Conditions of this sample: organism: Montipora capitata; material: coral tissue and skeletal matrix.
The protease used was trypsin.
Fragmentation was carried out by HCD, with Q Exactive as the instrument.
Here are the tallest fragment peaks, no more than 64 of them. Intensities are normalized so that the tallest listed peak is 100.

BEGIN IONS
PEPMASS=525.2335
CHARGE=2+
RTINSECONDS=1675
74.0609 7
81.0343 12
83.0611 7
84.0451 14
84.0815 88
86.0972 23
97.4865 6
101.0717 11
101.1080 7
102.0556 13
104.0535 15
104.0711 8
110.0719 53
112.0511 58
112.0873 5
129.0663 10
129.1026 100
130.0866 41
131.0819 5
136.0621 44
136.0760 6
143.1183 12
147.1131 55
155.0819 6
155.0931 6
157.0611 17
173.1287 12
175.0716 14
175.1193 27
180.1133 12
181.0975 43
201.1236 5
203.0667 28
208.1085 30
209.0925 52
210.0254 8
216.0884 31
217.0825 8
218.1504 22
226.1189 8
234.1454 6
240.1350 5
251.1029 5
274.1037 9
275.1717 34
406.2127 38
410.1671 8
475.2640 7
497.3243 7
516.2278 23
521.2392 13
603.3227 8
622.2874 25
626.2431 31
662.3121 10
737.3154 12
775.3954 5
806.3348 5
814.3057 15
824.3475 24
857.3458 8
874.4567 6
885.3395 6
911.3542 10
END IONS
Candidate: QPSDTDMGAK, 0.99
PTMs: none
Theoretical neutral mass: 1048.4495 Da
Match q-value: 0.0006
Measured neutral mass: 1048.452 Da
Marked peaks: 74.0609 = imm. T | 84.0451 = imm. Q-NH3 | 84.0815 = imm. K-NH3 | 101.0717 = a1 | 101.1080 = imm. K | 104.0535 = imm. M | 129.1026 = y1-H2O | 130.0866 = y1-NH3 | 147.1131 = y1 | 201.1236 = y2-NH3 | 208.1085 = b2-H2O | 209.0925 = b2-NH3 | 218.1504 = y2 | 226.1189 = b2 | 275.1717 = y3 | 406.2127 = y4 | 410.1671 = b4-H2O | 516.2278 = precursor-H2O(2+) | 521.2392 = y5 | 622.2874 = y6 | 626.2431 = b6-H2O | 737.3154 = y7 | 806.3348 = y8-H2O | 814.3057 = b8-H2O | 824.3475 = y8 | 885.3395 = b9-H2O